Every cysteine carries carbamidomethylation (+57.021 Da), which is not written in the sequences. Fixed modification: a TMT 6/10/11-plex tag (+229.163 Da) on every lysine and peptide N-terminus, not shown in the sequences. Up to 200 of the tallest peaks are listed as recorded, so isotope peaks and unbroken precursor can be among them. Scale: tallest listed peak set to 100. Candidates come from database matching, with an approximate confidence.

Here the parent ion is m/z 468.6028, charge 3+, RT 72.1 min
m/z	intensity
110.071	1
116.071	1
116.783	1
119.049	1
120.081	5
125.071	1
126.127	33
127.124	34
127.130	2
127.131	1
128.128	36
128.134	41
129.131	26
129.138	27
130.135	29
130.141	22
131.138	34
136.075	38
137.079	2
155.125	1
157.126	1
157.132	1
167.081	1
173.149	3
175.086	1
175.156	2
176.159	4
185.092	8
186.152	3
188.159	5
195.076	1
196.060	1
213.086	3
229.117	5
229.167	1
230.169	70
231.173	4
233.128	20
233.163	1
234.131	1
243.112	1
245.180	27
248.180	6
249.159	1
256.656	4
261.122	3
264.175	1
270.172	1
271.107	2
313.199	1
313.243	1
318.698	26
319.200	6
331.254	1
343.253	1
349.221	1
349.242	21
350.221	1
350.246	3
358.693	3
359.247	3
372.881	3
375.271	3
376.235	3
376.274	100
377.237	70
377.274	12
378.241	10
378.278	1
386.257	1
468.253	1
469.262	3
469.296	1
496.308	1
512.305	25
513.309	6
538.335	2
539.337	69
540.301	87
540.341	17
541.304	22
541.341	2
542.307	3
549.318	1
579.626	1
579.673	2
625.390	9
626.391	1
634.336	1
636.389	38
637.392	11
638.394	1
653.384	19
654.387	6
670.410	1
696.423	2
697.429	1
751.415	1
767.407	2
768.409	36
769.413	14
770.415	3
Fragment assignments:
y1	376.274
y2	539.337
y2++	270.172
y3	636.389
y3++	318.698
y4	751.415
b1	377.237
b2	540.301
b3	653.384
b4	768.409
y1-NH3	359.247
a1	349.242
a2	512.305
a3	625.390
internal DP-CO	185.092
internal DP	213.086
internal ID	229.117
internal PY-CO	233.128
internal PY	261.122
F immonium	120.081
Y immonium	136.075
tag ion	230.169
reporter	126.127
reporter	127.124
reporter	127.130
reporter	127.131
reporter	128.128
reporter	128.134
reporter	129.131
reporter	129.138
reporter	130.135
reporter	130.141
reporter	131.138
Y immonium 13C	137.079
tag ion 13C	231.173
internal PY-CO 13C	234.131
y3++ 13C	319.200
a1 13C	350.246
y1 13C	377.274
b1 13C	378.241
y1 13C2	378.278
a2 13C	513.309
y2 13C	540.341
b2 13C	541.304
y2 13C2	541.341
b2 13C2	542.307
a3 13C	626.391
y3 13C	637.392
y3 13C2	638.394
b3 13C	654.387
b4 13C	769.413
b4 13C2	770.415
Matches:
1. FYIDPYK, 0.99
Modifications: only the fixed ones; Chemical formula: C64[13C]8H104N10[15N]2O16; Calculated mass: 1402.7902 Da; Backbone bonds with an ion: 6 of 6; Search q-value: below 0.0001; Measured neutral mass: 1402.787 Da; Order not fixed by the main ion series: none

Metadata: Species: Mus musculus. The sample: material: CD4+ T cell blasts; extract: streptavidin affinity purification; mixed: p110δ-AviTag vs control pull-down, unstimulated vs TCR-stimulated. Proteolysis was carried out with trypsin. Recorded with HCD fragmentation (instrument: Q Exactive Plus).